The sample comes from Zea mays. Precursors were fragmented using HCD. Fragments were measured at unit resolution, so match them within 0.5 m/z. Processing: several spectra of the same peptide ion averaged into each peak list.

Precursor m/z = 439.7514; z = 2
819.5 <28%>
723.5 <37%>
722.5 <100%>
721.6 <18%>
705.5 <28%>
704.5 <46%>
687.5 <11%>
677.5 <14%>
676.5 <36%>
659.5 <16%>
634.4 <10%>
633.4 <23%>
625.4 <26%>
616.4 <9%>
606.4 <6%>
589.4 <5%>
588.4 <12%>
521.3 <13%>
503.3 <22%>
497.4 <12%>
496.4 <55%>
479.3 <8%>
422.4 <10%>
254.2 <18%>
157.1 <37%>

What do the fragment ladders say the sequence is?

Precursor record: m/z 439.7514 | charge 2+ | neutral mass 877.488 Da.

y series, reading in from the C-terminus, initial value water plus a proton (19.018):
y 496.4: +477.4 = a gap (residues unknown)
y 625.4: +129.0 = E
y 722.5: +97.1 = P
Spacing between the final y ion and MH+: 156.0 = R

Take a proton (1.007) as the start and read the b series from the N-terminus:
b2 254.2: +253.2 = a gap that could be P + R
b 633.4: +379.2 = a gap (residues unknown)
b 704.5: +71.1 = A
Step from the final b ion to the whole peptide (MH+ - H2O): 156.0 = R

Joining the ladders at b 633.4 and y 496.4: 250.3 = a gap that could be C + F, or C + M(+15.99), or H + L/I, or S + Y

What the steps support is RPE(250.3 Da)AR; they leave the rest open.

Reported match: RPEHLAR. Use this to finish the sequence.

The gap of 250.3 is HL, calculated 250.143.
Calculated mass 877.488 Da; observed 877.488 Da.

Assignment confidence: secure
Assignments: y1-H2O+ = 157.1, b2+ = 254.2, y4-NH3+ = 479.3, y4+ = 496.4, y4+ iso1 = 497.4, b4-NH3+ = 503.3, b5-NH3+ = 616.4, y5+ = 625.4, b5+ = 633.4, b5+ iso1 = 634.4, a6+ = 676.5, b6-NH3+ = 687.5, b6+ = 704.5, y6+ = 722.5, y6+ iso1 = 723.5